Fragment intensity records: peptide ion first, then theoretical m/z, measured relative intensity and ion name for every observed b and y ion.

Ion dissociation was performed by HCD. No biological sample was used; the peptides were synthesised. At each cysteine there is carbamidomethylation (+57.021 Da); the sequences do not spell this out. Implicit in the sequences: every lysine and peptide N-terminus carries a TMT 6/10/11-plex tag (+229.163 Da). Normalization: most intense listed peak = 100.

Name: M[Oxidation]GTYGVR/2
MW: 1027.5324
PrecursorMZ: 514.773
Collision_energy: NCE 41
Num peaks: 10
175.119 100 y1
274.187 7 y2
326.674 4 y6(2+)
331.209 8 y3
494.272 25 y4
535.275 7 b3
595.320 6 y5
652.341 54 y6
698.338 2 b4
755.360 9 b5

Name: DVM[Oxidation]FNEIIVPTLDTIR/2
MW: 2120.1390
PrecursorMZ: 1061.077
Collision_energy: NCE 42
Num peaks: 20
175.119 38 y1
288.203 10 y2
345.197 100 b1
389.251 68 y3
444.266 39 b2
504.278 5 y4
591.301 8 b3
617.362 5 y5
718.409 1 y6
738.369 2 b4
815.462 23 y7
852.412 2 b5
914.531 8 y8
981.455 9 b6
1027.615 12 y9
1094.539 3 b7
1140.699 7 y10
1269.741 3 y11
1383.784 4 y12
1530.853 2 y13

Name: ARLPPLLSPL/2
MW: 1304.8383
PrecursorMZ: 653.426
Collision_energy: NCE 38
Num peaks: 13
229.155 100 y2
316.187 16 y3
382.753 8 b5(2+)
439.295 21 b6(2+)
457.308 7 b2
495.837 23 b7(2+)
539.353 29 b8(2+)
570.393 4 b3
587.879 2 b9(2+)
736.460 2 y7
877.582 7 b6
990.666 7 b7
1077.698 10 b8

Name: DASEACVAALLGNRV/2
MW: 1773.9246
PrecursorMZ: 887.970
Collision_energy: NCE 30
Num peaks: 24
274.187 6 y2
345.197 100 b1
388.230 15 y3
416.234 31 b2
445.252 15 y4
503.266 26 b3
558.336 16 y5
632.309 46 b4
671.420 16 y6
703.346 24 b5
742.457 13 y7
813.494 25 y8
829.430 30 b14(2+)
863.377 27 b6
912.562 15 y9
962.445 25 b7
1033.482 22 b8
1072.593 12 y10
1104.519 40 b9
1143.630 28 y11
1217.603 22 b10
1330.687 11 b11
1359.705 18 y13
1430.742 27 y14

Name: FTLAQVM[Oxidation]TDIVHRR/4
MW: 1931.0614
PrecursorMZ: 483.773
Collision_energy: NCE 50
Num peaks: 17
175.119 65 y1
234.643 5 y3(2+)
284.177 7 y4(2+)
331.220 3 y2
340.719 29 y5(2+)
377.239 76 b1
398.233 11 y6(2+)
448.757 5 y7(2+)
468.279 6 y3
478.286 100 b2
567.347 3 y4
591.370 43 b3
662.407 14 b4
680.431 4 y5
778.422 7 y13(2+)
790.466 4 b5
879.482 4 b13(2+)

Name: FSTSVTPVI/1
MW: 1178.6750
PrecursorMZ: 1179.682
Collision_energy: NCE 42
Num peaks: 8
231.170 5 y2
328.223 4 y3
377.239 63 b1
464.271 62 b2
565.318 69 b3
652.350 100 b4
751.419 18 b5
852.466 6 b6

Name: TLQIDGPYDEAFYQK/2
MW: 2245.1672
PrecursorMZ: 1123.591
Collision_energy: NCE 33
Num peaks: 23
331.218 25 b1
376.276 28 y1
444.302 27 b2
504.334 24 y2
572.361 55 b3
667.398 25 y3
685.445 24 b4
800.472 100 b5
814.466 15 y4
857.493 16 b6
885.503 13 y5
1014.546 23 y6
1117.609 4 b8
1129.573 7 y7
1232.636 17 b9
1292.636 2 y8
1361.679 7 b10
1389.689 7 y9
1432.716 4 b11
1446.710 35 y10
1561.737 9 y11
1579.784 3 b12
1674.821 2 y12